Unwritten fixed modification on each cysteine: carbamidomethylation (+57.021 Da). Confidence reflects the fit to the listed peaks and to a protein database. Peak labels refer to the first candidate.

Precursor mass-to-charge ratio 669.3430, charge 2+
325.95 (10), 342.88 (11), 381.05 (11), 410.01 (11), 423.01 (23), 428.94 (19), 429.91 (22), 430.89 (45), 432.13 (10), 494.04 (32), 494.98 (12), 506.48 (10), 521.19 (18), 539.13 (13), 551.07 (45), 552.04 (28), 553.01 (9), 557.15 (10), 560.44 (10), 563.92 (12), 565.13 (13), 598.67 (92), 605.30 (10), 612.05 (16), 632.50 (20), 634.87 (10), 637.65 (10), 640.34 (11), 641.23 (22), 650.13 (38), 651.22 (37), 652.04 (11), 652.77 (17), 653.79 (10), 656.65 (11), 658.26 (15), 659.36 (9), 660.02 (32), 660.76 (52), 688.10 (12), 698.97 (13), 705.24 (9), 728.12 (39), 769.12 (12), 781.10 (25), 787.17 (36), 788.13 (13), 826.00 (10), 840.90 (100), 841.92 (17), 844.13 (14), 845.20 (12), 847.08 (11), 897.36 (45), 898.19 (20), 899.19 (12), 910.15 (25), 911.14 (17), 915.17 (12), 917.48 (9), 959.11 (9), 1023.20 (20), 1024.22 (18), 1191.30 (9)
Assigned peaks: 551.07 y5, 650.13 y6, 787.17 b8, 660.02 p-H2O^2+, 494.04 y4, 910.15 y8, 781.10 y7, 423.01 y3, 1023.20 y9, 911.14 y8 iso1, 844.13 b9, 788.13 b8 iso1, 539.13 b6-H2O, 494.98 y4 iso1, 915.17 b10, 688.10 b7, 769.12 b8-H2O, 410.01 b5-H2O, 605.30 y11^2+, 557.15 b6, 1191.30 b12
Sequence: GASVLEMVGAFEK (confident, 99%)
Modifications: none; Formula: C59H96N14O19S; Precursor error: +1.3 ppm; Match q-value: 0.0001; Precursor neutral mass: 1336.671 Da

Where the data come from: The sample was digested using trypsin. MS2 fragmentation method: CID. Fragment masses are of low resolution, good to about 0.5 m/z.